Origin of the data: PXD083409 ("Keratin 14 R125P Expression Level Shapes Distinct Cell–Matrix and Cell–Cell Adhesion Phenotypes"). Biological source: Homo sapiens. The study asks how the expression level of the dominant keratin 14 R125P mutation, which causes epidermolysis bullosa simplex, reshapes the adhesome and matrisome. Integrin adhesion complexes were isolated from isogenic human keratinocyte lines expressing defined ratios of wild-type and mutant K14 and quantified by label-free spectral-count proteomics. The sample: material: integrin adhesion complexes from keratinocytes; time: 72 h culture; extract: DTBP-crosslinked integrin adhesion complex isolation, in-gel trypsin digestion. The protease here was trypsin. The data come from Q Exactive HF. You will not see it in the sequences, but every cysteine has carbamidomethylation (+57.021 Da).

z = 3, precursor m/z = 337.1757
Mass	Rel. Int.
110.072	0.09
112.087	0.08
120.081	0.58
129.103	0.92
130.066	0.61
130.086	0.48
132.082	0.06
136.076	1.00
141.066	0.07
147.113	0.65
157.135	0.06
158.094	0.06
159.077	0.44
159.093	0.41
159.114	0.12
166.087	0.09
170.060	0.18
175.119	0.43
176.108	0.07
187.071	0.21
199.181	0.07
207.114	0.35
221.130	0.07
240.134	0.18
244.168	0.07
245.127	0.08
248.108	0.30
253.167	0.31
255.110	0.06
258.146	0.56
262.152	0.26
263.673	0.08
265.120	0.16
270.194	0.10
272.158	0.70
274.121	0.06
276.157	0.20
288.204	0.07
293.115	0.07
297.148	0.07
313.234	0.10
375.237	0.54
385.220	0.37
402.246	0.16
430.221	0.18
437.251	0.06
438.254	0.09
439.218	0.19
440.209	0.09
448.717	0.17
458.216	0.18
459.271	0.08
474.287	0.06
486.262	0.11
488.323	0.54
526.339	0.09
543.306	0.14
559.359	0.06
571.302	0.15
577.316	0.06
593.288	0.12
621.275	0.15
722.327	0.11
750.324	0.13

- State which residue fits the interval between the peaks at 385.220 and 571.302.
  The interval measures 186.082 and matches tryptophan (W), residue mass 186.079.

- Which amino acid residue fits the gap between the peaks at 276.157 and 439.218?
  Delta = 163.061; match: tyrosine (Y) (residue mass 163.063).

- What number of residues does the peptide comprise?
  Residue count: 7.

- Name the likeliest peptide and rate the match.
  IRDWYQ[+0.9840]K
How sure: near certain

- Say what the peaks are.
  imm. R-17 112.09
y(1)-18 129.10
y(2)-17^2+ 130.07
y(1)-17 130.09
imm. Y 136.08
y(1) 147.11
imm. W 159.09
b(2)-17 253.17
y(2)-18 258.15
b(2) 270.19
y(2) 276.16
b(3) 385.22
y(3) 439.22
y(6)-17^2+ 440.21
y(6)^2+ 448.72
int. RDW 458.22
a(4) 543.31
b(4) 571.30
int. RDWY 621.28

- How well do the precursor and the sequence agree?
  m/z calculated: 337.1749. Resulting error: +2.4 ppm.

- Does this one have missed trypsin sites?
  The number of missed sites is 1: after R2.